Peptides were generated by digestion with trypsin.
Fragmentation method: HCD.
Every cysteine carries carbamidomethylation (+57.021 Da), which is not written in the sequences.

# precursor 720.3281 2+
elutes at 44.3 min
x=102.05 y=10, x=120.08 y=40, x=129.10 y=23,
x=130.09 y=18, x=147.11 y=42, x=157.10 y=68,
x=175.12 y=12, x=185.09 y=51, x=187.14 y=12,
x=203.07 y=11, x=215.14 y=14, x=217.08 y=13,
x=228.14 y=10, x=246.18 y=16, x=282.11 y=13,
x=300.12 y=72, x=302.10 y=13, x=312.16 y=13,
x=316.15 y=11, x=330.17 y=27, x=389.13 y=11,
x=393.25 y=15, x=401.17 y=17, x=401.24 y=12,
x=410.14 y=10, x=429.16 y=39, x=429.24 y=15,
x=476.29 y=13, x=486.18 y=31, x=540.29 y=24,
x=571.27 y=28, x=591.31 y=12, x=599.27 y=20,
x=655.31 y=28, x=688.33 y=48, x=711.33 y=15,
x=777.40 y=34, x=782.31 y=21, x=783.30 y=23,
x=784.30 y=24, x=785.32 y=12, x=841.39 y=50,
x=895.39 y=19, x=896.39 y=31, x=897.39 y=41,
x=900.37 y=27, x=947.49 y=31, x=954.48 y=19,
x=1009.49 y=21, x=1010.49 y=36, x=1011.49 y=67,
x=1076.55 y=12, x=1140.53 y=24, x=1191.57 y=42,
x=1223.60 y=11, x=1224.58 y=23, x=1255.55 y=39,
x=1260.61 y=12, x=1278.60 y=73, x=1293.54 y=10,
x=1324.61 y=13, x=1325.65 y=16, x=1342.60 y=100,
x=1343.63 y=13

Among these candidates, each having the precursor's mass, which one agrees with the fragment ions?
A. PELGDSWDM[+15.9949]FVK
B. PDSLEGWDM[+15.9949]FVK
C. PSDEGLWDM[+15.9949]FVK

PSDEGLWDM[+15.9949]FVK, labeled C.

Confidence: confident, 99%
Fragment assignments: 102.05 = immonium E, 120.08 = immonium F, 129.10 = y1-H2O, 130.09 = y1-NH3, 147.11 = y1, 157.10 = a2, 185.09 = b2, 203.07 = internal SD, 246.18 = y2, 282.11 = b3-H2O, 300.12 = b3, 302.10 = internal DEG, 389.13 = internal SDEG, 393.25 = y3, 401.17 = a4, 410.14 = internal DM[+15.9949]F, 429.16 = b4, 476.29 = y4-CH4SO, 486.18 = b5, 540.29 = y4, 571.27 = a6, 591.31 = y5-CH4SO, 599.27 = b6, 655.31 = y5, 688.33 = precursor-CH4SO^2, 711.33 = precursor-H2O^2, 777.40 = y6-CH4SO, 841.39 = y6, 900.37 = b8, 947.49 = y8-CH4SO, 954.48 = y7, 1011.49 = y8, 1140.53 = y9, 1191.57 = y10-CH4SO, 1255.55 = y10, 1278.60 = y11-CH4SO, 1293.54 = b11, 1324.61 = y11-H2O, 1342.60 = y11